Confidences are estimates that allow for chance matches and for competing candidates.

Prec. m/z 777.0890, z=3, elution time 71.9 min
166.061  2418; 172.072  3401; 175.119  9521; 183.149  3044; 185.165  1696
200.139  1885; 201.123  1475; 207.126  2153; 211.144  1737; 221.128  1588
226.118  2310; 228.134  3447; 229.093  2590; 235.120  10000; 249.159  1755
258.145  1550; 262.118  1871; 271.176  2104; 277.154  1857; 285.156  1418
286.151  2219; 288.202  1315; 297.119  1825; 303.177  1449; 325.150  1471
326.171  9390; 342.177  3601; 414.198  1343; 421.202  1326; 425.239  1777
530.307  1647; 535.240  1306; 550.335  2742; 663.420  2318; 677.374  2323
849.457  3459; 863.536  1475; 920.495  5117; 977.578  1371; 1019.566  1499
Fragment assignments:
mz,ion
175.119,y1
303.177,y2
530.307,y4
677.374,y5
849.457,y7
920.495,y8
1019.566,y9
286.151,y2-NH3
414.198,b5-H2O
326.171,internal-PLD
342.177,internal-INN
425.239,internal-PLDV
Best match: GTSSVINNLPLDVVAATFNLQR
Estimated confidence: 90%
Formula: C102H169N29O33
Theoretical neutral mass: 2328.2438 Da
Observed mass: 2328.245 Da
Cleavage: one end was not made by the enzyme

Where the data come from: The digestion used trypsin. Precursor fragmentation: HCD.